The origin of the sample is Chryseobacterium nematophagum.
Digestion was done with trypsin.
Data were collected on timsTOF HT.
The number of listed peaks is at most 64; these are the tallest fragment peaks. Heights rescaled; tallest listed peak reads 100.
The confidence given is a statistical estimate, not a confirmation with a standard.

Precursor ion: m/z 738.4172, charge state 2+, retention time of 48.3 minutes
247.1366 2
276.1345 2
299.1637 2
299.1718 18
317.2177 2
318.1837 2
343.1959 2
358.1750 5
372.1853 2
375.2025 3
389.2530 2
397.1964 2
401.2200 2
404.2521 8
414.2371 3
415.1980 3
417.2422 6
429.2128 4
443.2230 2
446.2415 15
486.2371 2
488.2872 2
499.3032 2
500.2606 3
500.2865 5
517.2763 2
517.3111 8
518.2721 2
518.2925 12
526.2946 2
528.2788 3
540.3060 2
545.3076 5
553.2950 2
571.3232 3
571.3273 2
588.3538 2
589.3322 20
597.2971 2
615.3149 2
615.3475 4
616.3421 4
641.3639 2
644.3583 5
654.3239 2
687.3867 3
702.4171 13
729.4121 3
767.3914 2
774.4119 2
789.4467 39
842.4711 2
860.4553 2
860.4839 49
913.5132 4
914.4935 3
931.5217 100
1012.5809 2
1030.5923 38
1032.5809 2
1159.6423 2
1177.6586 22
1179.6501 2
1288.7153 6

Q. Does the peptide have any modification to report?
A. No, none.

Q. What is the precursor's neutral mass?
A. Taking the proton mass 1.00728 off the m/z and then multiplying by 2 gives 1474.820 Da.

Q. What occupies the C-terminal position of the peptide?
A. Lysine (K).

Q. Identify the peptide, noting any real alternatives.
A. GLQFVAASIANSGLK (0.99)

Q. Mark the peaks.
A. 931.5217 [y_10], 860.4839 [y_9], 789.4467 [y_8], 1030.5923 [y_11], 1177.6586 [y_12], 589.3322 [y_6], 299.1718 [b_3], 446.2415 [b_4], 702.4171 [y_7], 518.2925 [y_5], 517.3111 [a_5], 404.2521 [y_4], 644.3583 [y_13-H2O²⁺], 500.2865 [y_5-H2O], 545.3076 [b_5], 913.5132 [y_10-H2O], 429.2128 [b_4-NH3], 616.3421 [b_6], 729.4121 [prec-H2O²⁺], 375.2025 [int QFV], 528.2788 [b_5-NH3], 914.4935 [y_10-NH3], 687.3867 [b_7], 571.3232 [y_6-H2O], 588.3538 [a_6], 774.4119 [b_8], 488.2872 [int LQFV], 842.4711 [y_9-H2O], 1159.6423 [y_12-H2O], 343.1959 [y_7-NH3²⁺], 317.2177 [y_3], 372.1853 [int NSGL], 318.1837 [int FVA], 276.1345 [int QF], 1012.5809 [y_11-H2O]